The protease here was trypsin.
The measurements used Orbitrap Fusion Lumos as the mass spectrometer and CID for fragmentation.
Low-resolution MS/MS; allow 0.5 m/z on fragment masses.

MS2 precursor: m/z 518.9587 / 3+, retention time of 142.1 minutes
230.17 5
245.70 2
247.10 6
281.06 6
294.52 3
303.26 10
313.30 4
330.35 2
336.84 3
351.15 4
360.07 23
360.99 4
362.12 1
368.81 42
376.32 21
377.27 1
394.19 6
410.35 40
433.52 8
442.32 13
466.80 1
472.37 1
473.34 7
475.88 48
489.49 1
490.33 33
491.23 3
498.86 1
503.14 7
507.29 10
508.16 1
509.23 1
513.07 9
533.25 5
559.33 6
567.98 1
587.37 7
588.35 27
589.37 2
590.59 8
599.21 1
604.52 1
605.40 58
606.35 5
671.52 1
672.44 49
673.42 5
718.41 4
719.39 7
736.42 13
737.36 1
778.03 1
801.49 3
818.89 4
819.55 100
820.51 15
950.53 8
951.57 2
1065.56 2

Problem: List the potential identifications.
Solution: [+229.1629]-VTELFMDNK[+229.1629]
Confidence: very strong, 99%

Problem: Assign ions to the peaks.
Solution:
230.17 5 n/a
245.70 2 n/a
247.10 6 n/a
281.06 6 n/a
294.52 3 n/a
303.26 10 y3^2+
313.30 4 n/a
330.35 2 n/a
336.84 3 b4^2+
351.15 4 n/a
360.07 23 y4-H2O^2+ or y4-NH3^2+
360.99 4 n/a
362.12 1 n/a
368.81 42 y4^2+
376.32 21 y1
377.27 1 y1 M+1
394.19 6 n/a
410.35 40 b5^2+
433.52 8 n/a
442.32 13 y5^2+
466.80 1 n/a
472.37 1 n/a
473.34 7 y2-NH3
475.88 48 b6^2+
489.49 1 n/a
490.33 33 y2
491.23 3 y2 M+1
498.86 1 n/a
503.14 7 n/a
507.29 10 n/a
508.16 1 n/a
509.23 1 n/a
513.07 9 p-H2O^3+
533.25 5 b7^2+
559.33 6 b3
567.98 1 n/a
587.37 7 y3-H2O
588.35 27 y3-NH3
589.37 2 y3-NH3 M+1
590.59 8 n/a
599.21 1 n/a
604.52 1 n/a
605.40 58 y3
606.35 5 y3 M+1
671.52 1 n/a
672.44 49 b4
673.42 5 b4 M+1
718.41 4 y4-H2O
719.39 7 y4-NH3
736.42 13 y4
737.36 1 y4 M+1
778.03 1 n/a
801.49 3 b5-H2O
818.89 4 n/a
819.55 100 b5
820.51 15 b5 M+1
950.53 8 b6
951.57 2 b6 M+1
1065.56 2 b7

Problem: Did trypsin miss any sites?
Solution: Missed cleavages: none.